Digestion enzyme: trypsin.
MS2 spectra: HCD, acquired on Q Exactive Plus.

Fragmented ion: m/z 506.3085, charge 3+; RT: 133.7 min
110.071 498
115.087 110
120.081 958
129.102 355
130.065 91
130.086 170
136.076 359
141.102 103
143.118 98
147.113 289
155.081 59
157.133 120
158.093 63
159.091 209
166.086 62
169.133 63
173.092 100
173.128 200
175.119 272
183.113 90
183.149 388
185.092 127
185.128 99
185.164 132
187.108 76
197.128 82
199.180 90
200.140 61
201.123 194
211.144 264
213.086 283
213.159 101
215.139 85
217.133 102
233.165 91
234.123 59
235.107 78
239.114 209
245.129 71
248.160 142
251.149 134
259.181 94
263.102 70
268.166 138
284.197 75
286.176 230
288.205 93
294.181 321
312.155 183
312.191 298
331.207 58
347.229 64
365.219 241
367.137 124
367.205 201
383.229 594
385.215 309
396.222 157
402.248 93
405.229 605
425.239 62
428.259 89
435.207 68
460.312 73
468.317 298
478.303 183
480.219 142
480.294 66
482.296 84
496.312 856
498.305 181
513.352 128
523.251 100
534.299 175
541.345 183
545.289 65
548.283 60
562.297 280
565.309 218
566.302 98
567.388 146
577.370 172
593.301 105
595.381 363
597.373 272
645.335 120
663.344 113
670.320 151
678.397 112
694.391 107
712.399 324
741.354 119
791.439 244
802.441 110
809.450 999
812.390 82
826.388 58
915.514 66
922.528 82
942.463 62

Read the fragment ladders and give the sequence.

The precursor at m/z 506.3085, charge 3+, has a neutral mass of 1515.904 Da.

Stepping through the y ions from the C-terminus, beginning from water plus a proton (19.018):
y1 147.113: +128.095 = K
y2 248.160: +101.047 = T
y3 385.215: +137.055 = H
y4 498.305: +113.090 = L/I
y5 597.373: +99.068 = V
y6 712.399: +115.026 = D
y7 809.450: +97.051 = P
y8 922.528: +113.078 = L/I
Delta mass, final y ion to intact peptide (MH+): 594.38 = an unread stretch

b ladder from the N-terminus, baseline proton = 1.007:
b2 211.144: +210.137 = a mass that would fit L/I + P
b3 312.191: +101.047 = T
b4 383.229: +71.038 = A
b5 496.312: +113.083 = L/I
b6 595.381: +99.069 = V

Putting the steps together: [gap 210.137]TALVLPDVLHTK. This is not a full sequence. Each L may be isoleucine.

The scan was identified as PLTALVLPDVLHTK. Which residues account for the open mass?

210.137: PL, 210.137 by calculation
Calculated mass 1515.902 Da; observed 1515.904 Da.

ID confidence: 0.99
Marked peaks:
- H immonium, 110.071
- y1-H2O, 129.102
- y1-NH3, 130.086
- y1, 147.113
- int TA-H2O, 155.081
- int AL-CO, 157.133
- int TA, 173.092
- a2, 183.149
- int PD-CO, 185.092
- int AL, 185.128
- int LV-CO, 185.164
- int LT-H2O, 197.128
- b2, 211.144
- int PD, 213.086
- int LV, 213.159
- int LT, 215.139
- int HT, 239.114
- y2, 248.160
- int LH, 251.149
- int LTA-H2O, 268.166
- a3, 284.197
- int LTA, 286.176
- b3-H2O, 294.181
- int PDV, 312.155
- b3, 312.191
- b4-H2O, 365.219
- y3-H2O, 367.205
- b4, 383.229
- y3, 385.215
- y7-H2O 2+, 396.222
- y7 2+, 405.229
- int VLPD, 425.239
- a5, 468.317
- b5-H2O, 478.303
- y4-H2O, 480.294
- b5, 496.312
- y4, 498.305
- int PDVLH, 562.297
- a6, 567.388
- b6-H2O, 577.370
- b6, 595.381
- y5, 597.373
- int PDVLHT, 663.344
- y6-H2O, 694.391
- y6, 712.399
- y7-H2O, 791.439
- y7, 809.450
- y8, 922.528